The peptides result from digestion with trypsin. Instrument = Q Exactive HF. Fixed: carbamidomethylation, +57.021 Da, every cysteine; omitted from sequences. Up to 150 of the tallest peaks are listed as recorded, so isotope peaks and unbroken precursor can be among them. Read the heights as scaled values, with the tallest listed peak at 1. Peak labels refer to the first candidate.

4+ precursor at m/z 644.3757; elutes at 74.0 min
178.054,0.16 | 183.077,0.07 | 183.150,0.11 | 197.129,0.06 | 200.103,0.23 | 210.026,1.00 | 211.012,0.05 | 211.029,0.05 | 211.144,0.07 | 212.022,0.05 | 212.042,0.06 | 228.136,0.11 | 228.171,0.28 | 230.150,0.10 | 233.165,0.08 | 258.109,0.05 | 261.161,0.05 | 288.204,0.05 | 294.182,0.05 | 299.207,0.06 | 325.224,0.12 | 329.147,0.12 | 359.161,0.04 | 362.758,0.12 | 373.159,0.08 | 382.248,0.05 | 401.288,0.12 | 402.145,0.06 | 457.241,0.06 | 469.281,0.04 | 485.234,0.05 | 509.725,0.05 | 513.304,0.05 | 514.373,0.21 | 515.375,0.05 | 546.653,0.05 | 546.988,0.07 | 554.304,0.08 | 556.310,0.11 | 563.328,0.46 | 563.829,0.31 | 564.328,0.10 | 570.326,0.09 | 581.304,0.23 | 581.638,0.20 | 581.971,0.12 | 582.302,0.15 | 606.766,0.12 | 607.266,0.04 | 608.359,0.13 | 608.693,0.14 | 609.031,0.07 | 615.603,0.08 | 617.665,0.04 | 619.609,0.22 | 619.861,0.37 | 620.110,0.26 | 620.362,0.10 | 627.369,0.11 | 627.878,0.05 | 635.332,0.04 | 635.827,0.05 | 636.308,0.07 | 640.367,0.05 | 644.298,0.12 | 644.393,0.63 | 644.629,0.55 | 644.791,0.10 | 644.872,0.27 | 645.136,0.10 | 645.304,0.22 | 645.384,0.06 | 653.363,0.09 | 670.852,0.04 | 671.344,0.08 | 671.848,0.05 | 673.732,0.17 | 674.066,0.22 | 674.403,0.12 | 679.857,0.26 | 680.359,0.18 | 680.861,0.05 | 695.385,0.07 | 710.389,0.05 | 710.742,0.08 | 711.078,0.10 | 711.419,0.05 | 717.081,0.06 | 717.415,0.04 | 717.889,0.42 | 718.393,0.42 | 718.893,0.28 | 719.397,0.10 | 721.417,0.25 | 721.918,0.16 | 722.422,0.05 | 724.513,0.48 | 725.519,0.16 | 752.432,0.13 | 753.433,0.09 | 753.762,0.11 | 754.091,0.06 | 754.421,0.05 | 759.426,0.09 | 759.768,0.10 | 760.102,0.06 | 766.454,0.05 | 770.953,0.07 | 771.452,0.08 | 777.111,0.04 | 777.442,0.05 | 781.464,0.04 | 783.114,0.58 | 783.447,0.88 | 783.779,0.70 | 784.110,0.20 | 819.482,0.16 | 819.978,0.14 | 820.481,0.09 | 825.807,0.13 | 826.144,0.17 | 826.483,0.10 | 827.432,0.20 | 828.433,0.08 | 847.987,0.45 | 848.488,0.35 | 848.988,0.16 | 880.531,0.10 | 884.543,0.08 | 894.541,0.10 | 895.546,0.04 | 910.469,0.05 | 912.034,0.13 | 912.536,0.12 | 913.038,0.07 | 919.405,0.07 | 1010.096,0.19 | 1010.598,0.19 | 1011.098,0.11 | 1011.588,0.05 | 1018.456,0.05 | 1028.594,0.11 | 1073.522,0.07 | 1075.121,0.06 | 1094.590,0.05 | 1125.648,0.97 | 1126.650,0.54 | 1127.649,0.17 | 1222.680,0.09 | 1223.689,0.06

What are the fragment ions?
197.129 is int(PV) | 200.103 is int(AQ) | 211.144 is b2-NH3 | 228.171 is b2 | 230.150 is int(TK) | 258.109 is int(QE) | 288.204 is y2 | 294.182 is b8³⁺ | 299.207 is b3 | 325.224 is int(PVK) | 329.147 is int(AQE) | 362.758 is y6²⁺ | 382.248 is int(PVKG) | 401.288 is y3 | 402.145 is int(PGSC) | 457.241 is int(KAQE) | 469.281 is b9²⁺ | 513.304 is int(PVSTK) | 514.373 is y4 | 515.375 is y4 iso1 | 546.653 is y15³⁺ | 546.988 is y15³⁺ iso1 | 556.310 is b5 | 563.328 is y10²⁺ | 563.829 is y10²⁺ iso1 | 564.328 is y10²⁺ iso2 | 608.359 is y17³⁺ | 608.693 is y17³⁺ iso1 | 609.031 is y17³⁺ iso2 | 617.665 is b18³⁺ | 619.609 is y23⁴⁺ | 619.861 is y23⁴⁺ iso1 | 620.110 is y23⁴⁺ iso2 | 620.362 is y23⁴⁺ iso3 | 627.369 is y11²⁺ | 653.363 is b6 | 673.732 is y19³⁺ | 674.066 is y19³⁺ iso1 | 674.403 is y19³⁺ iso2 | 721.417 is y13²⁺ | 721.918 is y13²⁺ iso1 | 722.422 is y13²⁺ iso2 | 724.513 is y6 | 725.519 is y6 iso1 | 752.432 is b7 | 753.433 is b7 iso1 | 770.953 is y14²⁺ | 771.452 is y14²⁺ iso1 | 783.114 is y22³⁺ | 783.447 is y22³⁺ iso1 | 783.779 is y22³⁺ iso2 | 784.110 is y22³⁺ iso3 | 819.482 is y15²⁺ | 819.978 is y15²⁺ iso1 | 820.481 is y15²⁺ iso2 | 825.807 is y23³⁺ | 826.144 is y23³⁺ iso1 | 826.483 is y23³⁺ iso2 | 847.987 is y16²⁺ | 848.488 is y16²⁺ iso1 | 848.988 is y16²⁺ iso2 | 880.531 is b8 | 884.543 is y7 | 912.034 is y17²⁺ | 912.536 is y17²⁺ iso1 | 913.038 is y17²⁺ iso2 | 1010.096 is y19²⁺ | 1010.598 is y19²⁺ iso1 | 1011.098 is y19²⁺ iso2 | 1028.594 is y9 | 1125.648 is y10 | 1126.650 is y10 iso1 | 1127.649 is y10 iso2

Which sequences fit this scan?
VKAQEPVKGPVSTKPGSCPIILIR
Confidence: secure, 99%
Other possibilities: -